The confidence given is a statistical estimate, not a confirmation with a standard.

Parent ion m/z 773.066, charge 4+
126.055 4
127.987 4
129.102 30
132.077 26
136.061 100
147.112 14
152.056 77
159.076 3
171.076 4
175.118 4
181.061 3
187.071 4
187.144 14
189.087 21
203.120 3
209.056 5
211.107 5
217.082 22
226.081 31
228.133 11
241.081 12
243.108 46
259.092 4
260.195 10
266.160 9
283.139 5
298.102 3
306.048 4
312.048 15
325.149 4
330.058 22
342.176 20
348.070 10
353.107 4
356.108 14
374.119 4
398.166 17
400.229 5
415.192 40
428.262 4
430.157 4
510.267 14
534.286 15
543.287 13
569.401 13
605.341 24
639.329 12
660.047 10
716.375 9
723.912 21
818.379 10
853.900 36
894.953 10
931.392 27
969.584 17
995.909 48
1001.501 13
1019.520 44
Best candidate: NQVEEDAEDS[Phospho]GEADDEEKPEIHKPGQN - 90%
Monoisotopic mass: 3088.2419 Da
Intensity explained: 34%
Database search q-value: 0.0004
Organism: Homo sapiens
Termini: one end was not made by the enzyme
What each peak is:
ion	m/z
b2-NH3	226.081
b2	243.108
int(PGQ)	283.139
b3-NH3	325.149
b3	342.176
int(EED-H2O)	356.108
int(EED)	374.119
y4-NH3	398.166
y4	415.192
y9^2+	510.267
y5	543.287
int(PEIHK)	605.341
y14^2+	818.379
y15^2+	853.900
y9-H2O	1001.501
y9	1019.520

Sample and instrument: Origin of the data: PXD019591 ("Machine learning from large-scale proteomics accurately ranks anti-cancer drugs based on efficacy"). The origin of the sample is Homo sapiens. Proteomic and phosphoproteomic profiling of a panel of AML, esophageal and hepatocellular carcinoma cell lines, each grown in three independent cultures, to train a machine learning model that ranks anti-cancer drugs by efficacy. Runs are basal profiles without drug treatment. Conditions of this sample: material: cancer cell line. The digest was prepared with trypsin. The experiment used Q Exactive Plus as its mass spectrometer.